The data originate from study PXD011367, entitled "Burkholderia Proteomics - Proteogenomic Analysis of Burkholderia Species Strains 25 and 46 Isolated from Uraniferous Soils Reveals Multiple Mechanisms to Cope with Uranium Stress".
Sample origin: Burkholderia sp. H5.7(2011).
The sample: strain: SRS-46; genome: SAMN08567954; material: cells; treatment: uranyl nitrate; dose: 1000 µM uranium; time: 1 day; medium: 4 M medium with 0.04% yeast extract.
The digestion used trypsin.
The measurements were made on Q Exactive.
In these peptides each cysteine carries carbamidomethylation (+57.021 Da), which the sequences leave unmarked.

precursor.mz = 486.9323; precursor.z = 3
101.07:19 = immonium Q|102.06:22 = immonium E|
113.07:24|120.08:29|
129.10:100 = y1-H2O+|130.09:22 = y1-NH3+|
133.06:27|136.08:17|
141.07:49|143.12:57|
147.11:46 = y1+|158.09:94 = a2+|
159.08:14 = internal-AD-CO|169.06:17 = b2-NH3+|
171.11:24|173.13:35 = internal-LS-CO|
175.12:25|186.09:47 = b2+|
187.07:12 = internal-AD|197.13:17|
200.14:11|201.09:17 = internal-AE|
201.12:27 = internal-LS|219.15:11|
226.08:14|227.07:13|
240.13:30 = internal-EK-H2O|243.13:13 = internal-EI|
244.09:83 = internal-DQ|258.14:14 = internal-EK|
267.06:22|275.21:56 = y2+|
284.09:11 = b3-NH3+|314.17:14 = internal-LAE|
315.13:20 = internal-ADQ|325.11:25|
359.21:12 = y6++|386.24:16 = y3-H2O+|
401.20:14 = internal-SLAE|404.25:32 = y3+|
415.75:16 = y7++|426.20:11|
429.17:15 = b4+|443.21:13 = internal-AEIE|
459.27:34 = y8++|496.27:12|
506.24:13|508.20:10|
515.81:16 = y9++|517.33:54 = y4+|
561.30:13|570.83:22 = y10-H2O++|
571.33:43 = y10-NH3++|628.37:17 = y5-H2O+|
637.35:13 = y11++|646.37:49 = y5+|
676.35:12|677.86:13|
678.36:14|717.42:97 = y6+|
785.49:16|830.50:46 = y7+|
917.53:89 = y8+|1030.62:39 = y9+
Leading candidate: NADQLSLAEIEKK
How sure: very strong, 99%
Mods: none
Elemental formula: C62H107N17O23
Precursor error: +1.7 ppm
Precursor neutral mass: 1457.775 Da
Residues the ladder does not order: N1-A2, D3-Q4